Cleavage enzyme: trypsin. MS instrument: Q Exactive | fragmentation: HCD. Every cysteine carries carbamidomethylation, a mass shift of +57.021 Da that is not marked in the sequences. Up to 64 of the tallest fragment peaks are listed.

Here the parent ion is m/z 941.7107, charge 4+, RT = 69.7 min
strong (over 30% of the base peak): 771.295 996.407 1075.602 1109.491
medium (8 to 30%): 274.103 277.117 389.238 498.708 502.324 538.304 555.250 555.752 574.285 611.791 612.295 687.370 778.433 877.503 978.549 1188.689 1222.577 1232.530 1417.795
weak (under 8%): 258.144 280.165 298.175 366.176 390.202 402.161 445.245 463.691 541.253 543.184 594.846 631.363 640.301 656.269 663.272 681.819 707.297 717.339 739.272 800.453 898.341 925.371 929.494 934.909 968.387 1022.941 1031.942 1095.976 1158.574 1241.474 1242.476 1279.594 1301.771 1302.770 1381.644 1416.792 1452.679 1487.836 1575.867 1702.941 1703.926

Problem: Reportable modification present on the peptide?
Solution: Yes. Modification(s): oxidation on M1 and oxidation on M17.

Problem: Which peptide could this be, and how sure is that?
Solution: M[Oxidation]EEHLDPGALLGTADSM[Oxidation]NFGASADILPTVFEILEK
How sure: 99%

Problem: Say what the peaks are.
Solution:
258.144 y2-H2O
274.103 internal ADS
277.117 internal FE
280.165 internal PTV-H2O
298.175 internal PTV
366.176 internal HLD
389.238 y3
390.202 internal FEI
445.245 internal PTVF
498.708 b9^2
502.324 y4
538.304 y9^2
543.184 b4
555.250 b10^2
555.752 b10^2 isotope
574.285 internal PTVFE
594.846 y10^2
611.791 b11^2
612.295 b11^2 isotope
631.363 y5
640.301 b12^2
656.269 b5
681.819 b13-H2O^2
687.370 internal PTVFEI
707.297 b6-CH4SO
717.339 b14-H2O^2
771.295 b6
778.433 y6
877.503 y7
925.371 b8
978.549 y8
996.407 b9
1022.941 b19-NH3^2
1075.602 y9
1109.491 b10
1158.574 b11-CH4SO
1188.689 y10
1222.577 b11
1279.594 b12
1301.771 y11
1416.792 y12
1487.836 y13

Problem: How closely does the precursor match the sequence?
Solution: The calculated m/z equals 941.7075; accordingly, the error equals +3.4 ppm.

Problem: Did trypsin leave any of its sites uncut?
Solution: No site was missed.

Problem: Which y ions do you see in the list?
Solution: y3, y4, y5, y6, y7, y8, y9, y10, y11, y12 and y13.

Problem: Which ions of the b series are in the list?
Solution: b4, b5, b6, b8, b9, b10, b11 and b12.